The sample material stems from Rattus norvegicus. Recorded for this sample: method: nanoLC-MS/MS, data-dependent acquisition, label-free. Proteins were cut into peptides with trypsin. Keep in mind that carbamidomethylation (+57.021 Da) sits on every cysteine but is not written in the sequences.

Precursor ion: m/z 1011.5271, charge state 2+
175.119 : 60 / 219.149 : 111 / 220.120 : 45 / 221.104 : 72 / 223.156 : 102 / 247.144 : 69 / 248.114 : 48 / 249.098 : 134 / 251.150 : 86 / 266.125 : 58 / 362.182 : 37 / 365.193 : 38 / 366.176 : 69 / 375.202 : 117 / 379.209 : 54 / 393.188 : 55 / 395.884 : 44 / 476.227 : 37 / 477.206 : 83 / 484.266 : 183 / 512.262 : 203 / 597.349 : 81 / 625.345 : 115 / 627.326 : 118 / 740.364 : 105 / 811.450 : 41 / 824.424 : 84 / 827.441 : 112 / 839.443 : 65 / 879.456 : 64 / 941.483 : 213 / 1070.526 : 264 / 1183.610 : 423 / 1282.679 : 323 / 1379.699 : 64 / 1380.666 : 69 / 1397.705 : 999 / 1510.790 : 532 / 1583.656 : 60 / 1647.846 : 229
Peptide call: FVQHIDVLENSLGFTFR
Assignment confidence: confident, 99%
Modifications: none; Elemental formula: C94H140N24O26; Calculated mass: 2021.0371 Da; Precursor mass error: +1.3 ppm; Explained intensity: 86%; Peptide ends: one end was not made by the enzyme; Order not fixed by the main ion series: F1-V2, S11-L12, G13-F16
Explained peaks: y1 175.12 | a2 219.15 | int(HI-CO) 223.16 | b2 247.14 | int(HI) 251.15 | int(QH) 266.13 | int(VQH) 365.19 | int(HID) 366.18 | b3 375.20 | int(QHI) 379.21 | a4 484.27 | b4 512.26 | a5 597.35 | b5 625.35 | y5 627.33 | a7 811.45 | y14++ 824.42 | y7 827.44 | b7 839.44 | y15-H2O++ 879.46 | y8 941.48 | y9 1070.53 | y10 1183.61 | y11 1282.68 | y12-H2O 1379.70 | y12 1397.71 | y13 1510.79 | y14 1647.85